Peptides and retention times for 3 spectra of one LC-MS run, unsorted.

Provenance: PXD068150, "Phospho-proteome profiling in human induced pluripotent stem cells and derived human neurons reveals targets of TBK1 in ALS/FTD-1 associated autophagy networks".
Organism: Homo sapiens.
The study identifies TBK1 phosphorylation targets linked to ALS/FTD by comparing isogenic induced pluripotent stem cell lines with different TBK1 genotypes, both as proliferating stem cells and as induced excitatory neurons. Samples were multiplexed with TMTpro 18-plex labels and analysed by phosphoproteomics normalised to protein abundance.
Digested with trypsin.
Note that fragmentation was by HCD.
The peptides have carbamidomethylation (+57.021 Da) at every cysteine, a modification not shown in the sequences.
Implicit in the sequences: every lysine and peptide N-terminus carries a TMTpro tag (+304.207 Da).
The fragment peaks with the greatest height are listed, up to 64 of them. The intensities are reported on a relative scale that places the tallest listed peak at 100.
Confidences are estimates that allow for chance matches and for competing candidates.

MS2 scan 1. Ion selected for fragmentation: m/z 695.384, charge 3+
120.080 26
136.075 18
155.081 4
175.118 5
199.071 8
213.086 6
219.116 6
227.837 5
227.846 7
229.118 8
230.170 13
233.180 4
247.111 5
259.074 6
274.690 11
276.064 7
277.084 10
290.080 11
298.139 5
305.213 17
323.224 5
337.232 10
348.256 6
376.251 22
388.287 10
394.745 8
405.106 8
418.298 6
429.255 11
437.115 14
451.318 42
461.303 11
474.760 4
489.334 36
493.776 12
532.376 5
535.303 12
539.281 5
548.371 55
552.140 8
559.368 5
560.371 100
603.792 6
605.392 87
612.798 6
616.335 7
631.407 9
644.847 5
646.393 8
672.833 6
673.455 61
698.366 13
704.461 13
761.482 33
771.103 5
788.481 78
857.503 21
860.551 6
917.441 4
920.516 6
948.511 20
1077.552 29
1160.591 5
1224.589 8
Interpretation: ALALDCEM(+15.99)VGVGPK
Estimated confidence: almost certain, 99%
Close rivals: -
Labelled peaks:
560.371  b3
605.392  y3
788.481  b5
673.455  b4
548.371  y2
451.318  y1
489.334  b2
761.482  y5
1077.552  b7
376.251  b1
948.511  b6
305.213  intact tag
437.115  int(CEM(+15.99))
704.461  y4
274.690  y2++
290.080  int(CE)
277.084  int(EM(+15.99))
229.118  int(LD)
552.140  int(DCEM(+15.99))
1224.589  b8
405.106  int(DCE)
276.064  int(DC)
259.074  int(EM(+15.99)-H2O)
860.551  y6
219.116  int(M(+15.99)V-CO)
920.516  a6
348.256  a1
247.111  int(M(+15.99)V)
1160.591  b8-CH4SO
532.376  a3
155.081  int(GP)
Elution time: 154.1 minutes

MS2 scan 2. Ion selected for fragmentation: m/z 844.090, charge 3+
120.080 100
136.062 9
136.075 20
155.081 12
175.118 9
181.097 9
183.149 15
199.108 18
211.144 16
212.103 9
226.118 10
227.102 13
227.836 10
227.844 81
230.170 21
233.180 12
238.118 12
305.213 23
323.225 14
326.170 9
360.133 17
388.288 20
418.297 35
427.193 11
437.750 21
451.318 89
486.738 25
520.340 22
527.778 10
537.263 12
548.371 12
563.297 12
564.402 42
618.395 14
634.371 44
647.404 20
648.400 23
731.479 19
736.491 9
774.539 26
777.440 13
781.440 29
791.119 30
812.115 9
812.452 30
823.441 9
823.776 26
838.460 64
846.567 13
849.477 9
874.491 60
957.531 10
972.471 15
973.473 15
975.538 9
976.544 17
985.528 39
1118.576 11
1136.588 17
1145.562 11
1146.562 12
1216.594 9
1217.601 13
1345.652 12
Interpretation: LTDFGFCAQITPEQS(+79.97)K
Estimated confidence: almost certain, 99%
Close rivals: -
Labelled peaks:
120.080  immonium F
451.318  y1
838.460  b5
874.491  y5-H3PO4
634.371  b3
985.528  b6
418.297  b1
781.440  b4
486.738  y5++
305.213  intact tag
648.400  y3-H3PO4
520.340  y2-H3PO4
437.750  y5-H3PO4++
199.108  int(TP)
360.133  int(CAQ)
973.473  y5 13C
972.471  y5
227.102  int(PE)
777.440  y4-H3PO4
1217.601  b8 13C
537.263  y6++
1146.562  b7 13C
1145.562  b7
957.531  a6
181.097  int(TP-H2O)
1216.594  b8
975.538  y6-H3PO4
Elution time: 203.7 minutes

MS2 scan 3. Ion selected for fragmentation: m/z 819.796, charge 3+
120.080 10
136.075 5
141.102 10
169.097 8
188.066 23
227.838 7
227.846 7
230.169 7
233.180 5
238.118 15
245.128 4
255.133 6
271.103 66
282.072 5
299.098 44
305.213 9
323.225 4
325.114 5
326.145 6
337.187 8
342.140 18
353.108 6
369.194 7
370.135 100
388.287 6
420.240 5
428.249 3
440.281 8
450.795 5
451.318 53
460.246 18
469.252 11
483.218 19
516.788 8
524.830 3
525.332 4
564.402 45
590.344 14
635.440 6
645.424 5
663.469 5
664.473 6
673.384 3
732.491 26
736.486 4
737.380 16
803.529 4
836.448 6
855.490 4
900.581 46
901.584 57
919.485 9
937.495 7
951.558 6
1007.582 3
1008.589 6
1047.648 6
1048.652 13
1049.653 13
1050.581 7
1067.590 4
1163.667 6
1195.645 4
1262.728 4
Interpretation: DLGM(+15.99)VTILVQDTDTALK
Estimated confidence: almost certain, 99%
Close rivals: -
Labelled peaks:
451.318  y1
564.402  y2
737.380  b4
590.344  b3
305.213  intact tag
919.485  b6-H2O
937.495  b6
1050.581  b7
1163.667  b8
635.440  y3
836.448  b5
420.240  b1
736.486  y4
1262.728  b9
1195.645  y8
1067.590  y7
673.384  b4-CH4SO
Elution time: 199.5 minutes